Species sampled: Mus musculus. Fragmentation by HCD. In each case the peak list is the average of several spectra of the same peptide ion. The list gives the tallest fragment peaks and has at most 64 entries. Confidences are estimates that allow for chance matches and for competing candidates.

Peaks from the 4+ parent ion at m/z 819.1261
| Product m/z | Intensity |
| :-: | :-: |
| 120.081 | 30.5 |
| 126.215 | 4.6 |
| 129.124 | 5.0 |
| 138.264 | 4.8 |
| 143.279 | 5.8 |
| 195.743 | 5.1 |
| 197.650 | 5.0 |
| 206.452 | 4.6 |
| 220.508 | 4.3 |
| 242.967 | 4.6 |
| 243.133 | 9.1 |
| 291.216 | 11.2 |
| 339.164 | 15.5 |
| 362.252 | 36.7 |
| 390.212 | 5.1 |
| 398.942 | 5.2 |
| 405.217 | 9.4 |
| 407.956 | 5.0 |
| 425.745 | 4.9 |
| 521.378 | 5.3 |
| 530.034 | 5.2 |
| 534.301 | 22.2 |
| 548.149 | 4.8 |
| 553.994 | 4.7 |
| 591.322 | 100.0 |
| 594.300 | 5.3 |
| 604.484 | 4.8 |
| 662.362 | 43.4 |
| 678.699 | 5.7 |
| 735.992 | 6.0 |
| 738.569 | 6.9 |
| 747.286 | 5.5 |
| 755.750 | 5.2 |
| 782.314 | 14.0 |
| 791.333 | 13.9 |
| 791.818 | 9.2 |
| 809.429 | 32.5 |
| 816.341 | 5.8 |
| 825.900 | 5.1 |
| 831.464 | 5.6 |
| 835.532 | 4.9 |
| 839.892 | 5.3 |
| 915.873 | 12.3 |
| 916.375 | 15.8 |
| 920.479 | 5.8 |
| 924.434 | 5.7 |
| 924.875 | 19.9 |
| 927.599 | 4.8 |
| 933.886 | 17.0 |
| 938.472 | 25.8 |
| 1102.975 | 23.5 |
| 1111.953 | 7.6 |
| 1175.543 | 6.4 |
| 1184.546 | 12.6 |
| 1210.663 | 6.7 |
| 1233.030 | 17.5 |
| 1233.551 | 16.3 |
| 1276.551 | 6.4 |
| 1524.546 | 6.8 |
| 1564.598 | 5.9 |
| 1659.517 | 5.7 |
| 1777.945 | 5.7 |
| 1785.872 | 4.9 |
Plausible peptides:
1. [iTRAQ4plex]-S[Phospho]NSFSDEREFSAPSTPTGTLEFAGGDAK[iTRAQ4plex] | very weak, 30%
2. [iTRAQ4plex]-SNS[Phospho]FSDEREFSAPSTPTGTLEFAGGDAK[iTRAQ4plex] | very weak, 25%
3. [iTRAQ4plex]-SNSFS[Phospho]DEREFSAPSTPTGTLEFAGGDAK[iTRAQ4plex] | very weak, 15%
4. [iTRAQ4plex]-SNSFSDEREFS[Phospho]APSTPTGTLEFAGGDAK[iTRAQ4plex] | very weak, 10%
Too few site-determining ions to place the modification firmly.
Marked peaks, assuming the first: 291.216 -> y1 | 362.252 -> y2 | 534.301 -> y4 | 591.322 -> y5 | 662.362 -> y6 | 809.429 -> y7 | 405.217 -> y7++ | 938.472 -> y8 | 747.286 -> b5 | 791.333 -> b12++ | 933.886 -> b15++ | 1233.030 -> b21++ | 1564.598 -> b12-NH3 | 782.314 -> b12-H2O++ | 924.875 -> b15-H2O++ | 1102.975 -> b19-H2O++ | 243.133 -> int(LE) | 120.081 -> F immonium | 1233.551 -> b21++ isotope